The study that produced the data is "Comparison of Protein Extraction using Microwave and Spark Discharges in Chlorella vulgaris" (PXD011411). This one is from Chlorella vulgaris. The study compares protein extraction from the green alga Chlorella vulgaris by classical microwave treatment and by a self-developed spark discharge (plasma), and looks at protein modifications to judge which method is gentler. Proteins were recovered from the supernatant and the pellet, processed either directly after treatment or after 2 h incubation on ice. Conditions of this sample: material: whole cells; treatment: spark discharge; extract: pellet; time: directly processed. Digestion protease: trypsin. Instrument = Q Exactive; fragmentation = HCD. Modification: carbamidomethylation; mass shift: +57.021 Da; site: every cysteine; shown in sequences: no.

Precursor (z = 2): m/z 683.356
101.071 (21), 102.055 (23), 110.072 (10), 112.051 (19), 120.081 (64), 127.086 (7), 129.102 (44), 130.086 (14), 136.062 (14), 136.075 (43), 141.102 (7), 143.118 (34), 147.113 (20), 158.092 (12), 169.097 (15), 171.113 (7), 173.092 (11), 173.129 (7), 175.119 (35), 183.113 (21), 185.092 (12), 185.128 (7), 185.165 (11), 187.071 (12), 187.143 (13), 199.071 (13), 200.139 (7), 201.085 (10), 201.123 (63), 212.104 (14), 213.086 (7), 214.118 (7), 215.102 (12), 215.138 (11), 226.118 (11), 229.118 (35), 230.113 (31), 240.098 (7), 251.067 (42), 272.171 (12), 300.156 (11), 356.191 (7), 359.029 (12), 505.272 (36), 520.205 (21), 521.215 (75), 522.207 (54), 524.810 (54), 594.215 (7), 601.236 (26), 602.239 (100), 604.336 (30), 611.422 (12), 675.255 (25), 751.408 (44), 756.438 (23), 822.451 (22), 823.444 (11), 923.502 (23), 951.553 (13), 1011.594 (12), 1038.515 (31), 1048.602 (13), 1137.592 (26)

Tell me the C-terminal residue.
Arginine, R.

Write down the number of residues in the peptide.
Its length is 13 residues.

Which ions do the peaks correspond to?
175.12 y1
505.27 y5
604.34 y6
751.41 y7
822.45 y8
923.50 y9
1038.52 y10
1137.59 y11
229.12 b2
158.09 y1-NH3
102.06 a1
201.12 a2
120.08 imm(F)

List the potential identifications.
{"EVVDTAFVGSVSR": "confident"}